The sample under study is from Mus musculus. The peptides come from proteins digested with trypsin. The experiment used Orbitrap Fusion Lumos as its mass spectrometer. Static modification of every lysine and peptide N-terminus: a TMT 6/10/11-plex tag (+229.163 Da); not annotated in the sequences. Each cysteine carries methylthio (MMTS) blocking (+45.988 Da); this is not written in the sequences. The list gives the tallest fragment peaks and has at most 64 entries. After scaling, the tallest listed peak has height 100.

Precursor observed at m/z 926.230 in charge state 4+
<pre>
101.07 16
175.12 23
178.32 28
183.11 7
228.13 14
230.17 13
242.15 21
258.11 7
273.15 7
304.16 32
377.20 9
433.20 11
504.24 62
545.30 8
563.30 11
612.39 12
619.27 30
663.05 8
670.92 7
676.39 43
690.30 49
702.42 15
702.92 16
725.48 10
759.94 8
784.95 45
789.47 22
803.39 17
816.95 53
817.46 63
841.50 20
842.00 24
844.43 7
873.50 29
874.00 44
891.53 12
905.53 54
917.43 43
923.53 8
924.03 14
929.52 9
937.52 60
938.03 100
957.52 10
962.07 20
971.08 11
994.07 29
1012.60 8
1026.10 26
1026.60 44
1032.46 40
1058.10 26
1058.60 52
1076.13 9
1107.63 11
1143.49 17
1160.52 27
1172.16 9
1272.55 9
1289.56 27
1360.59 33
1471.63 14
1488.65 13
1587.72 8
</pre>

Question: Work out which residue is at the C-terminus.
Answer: The residue is arginine (R).

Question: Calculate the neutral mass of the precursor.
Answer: From (m/z − 1.00728) × 4 we get 3700.891 Da.

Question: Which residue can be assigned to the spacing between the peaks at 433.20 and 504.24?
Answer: A difference of 71.04 is observed; it matches alanine (A), residue mass 71.04.

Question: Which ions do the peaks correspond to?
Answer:
y1 175.12
y2 304.16
y3 433.20
y4 504.24
y5 619.27
y6 690.30
y7 803.39
y8 917.43
y9 1032.46
y10 1160.52
y11 1289.56
y12 1360.59
y13 1488.65
y14 1587.72
b1 377.20
b3 563.30
b4 676.39
b5 789.47
b8 2+ 702.42
b10 2+ 816.95
b11 2+ 873.50
b12 2+ 937.52
b13 2+ 994.07
b14 2+ 1058.10
b15 2+ 1107.63
y10-NH3 1143.49
y13-NH3 1471.63
b4-CH4SO 612.39
b5-CH4SO 725.48
internal QV 228.13
internal LQ 242.15
internal QE 258.11
Imm-Q 101.07
cleaved tag 230.17
b8 2+ isotope 702.92
b10 2+ isotope 817.46
b11 2+ isotope 874.00
b12 2+ isotope 938.03
b14 2+ isotope 1058.60

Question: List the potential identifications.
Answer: M(ox)VSLLQEKNDLQLQVQAEQDNLADAEER (prob. 99%)

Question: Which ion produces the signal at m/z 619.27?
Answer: The peak at m/z 619.27 belongs to y5, i.e. the last 5 residues (DAEER), charge 1+.

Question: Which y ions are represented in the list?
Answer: y1, y2, y3, y4, y5, y6, y7, y8, y9, y10, y11, y12, y13 and y14.

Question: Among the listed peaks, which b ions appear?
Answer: b1, b3, b4, b5, b8, b10, b11, b12, b13, b14 and b15.

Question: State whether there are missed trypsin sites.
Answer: The enzyme failed to cut after K8, giving a count of 1.